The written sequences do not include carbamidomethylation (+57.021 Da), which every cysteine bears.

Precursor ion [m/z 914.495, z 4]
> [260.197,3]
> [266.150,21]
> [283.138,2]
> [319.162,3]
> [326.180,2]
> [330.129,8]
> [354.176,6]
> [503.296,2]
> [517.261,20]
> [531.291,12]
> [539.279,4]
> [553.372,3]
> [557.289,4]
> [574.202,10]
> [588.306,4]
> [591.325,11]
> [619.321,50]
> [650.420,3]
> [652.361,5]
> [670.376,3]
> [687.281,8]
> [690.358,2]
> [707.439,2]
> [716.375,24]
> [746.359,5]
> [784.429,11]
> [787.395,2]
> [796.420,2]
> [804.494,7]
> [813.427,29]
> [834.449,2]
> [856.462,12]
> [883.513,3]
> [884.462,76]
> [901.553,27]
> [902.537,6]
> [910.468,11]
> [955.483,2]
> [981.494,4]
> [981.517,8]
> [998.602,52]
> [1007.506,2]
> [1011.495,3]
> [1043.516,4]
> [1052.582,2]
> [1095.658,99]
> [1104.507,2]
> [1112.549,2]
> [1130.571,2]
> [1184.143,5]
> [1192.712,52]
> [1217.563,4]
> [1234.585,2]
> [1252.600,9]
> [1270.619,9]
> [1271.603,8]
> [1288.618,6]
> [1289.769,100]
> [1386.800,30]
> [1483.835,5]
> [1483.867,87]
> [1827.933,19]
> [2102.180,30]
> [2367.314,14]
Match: EVVQTLGSGSATSAPPAPPAPAGGAPPPPPPPPGPPPVLK (90%)
Mods: none; Chemical formula: C168H264N42O49; Monoisotopic mass: 3653.9457 Da; Matched intensity: 63%; Backbone bonds with an ion: 17 of 39; Protein: Adenylyl cyclase-associated protein (SMACR_01847, A0A8S9A8E0); Order taken from the database: E1-T5, G7-T12, S13-A14, P15-A17, P18-A25, P36-V38, L39-K40
Peak annotations: 260.197: y2+, 266.150: int(APP), 283.138: int(PAGG), 354.176: int(PAGGA), 531.291: int(PPAPPA), 539.279: b5-H2O+, 553.372: y5+, 557.289: b5+, 650.420: y6+, 652.361: b6-H2O+, 670.376: b6+, 707.439: y7+, 796.420: b8-H2O+, 804.494: y8+, 901.553: y9+, 998.602: y10+, 1011.495: b11-H2O+, 1095.658: y11+, 1112.549: b12-H2O+, 1130.571: b12+, 1184.143: y26++, 1192.712: y12+, 1270.619: b14-H2O+, 1271.603: b14-NH3+, 1288.618: b14+, 1289.769: y13+, 1386.800: y14+, 1483.867: y15+, 2102.180: y23+, 2367.314: y26+

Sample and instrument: The analysed material came from Sordaria macrospora. Sample conditions: strain: R19027 (wild type); genotype: wild type; genome: PRJNA391581; material: mycelium; time: 7 days; medium: BMM liquid medium; method: trypsin digestion, pH 8. Digestion protease: trypsin.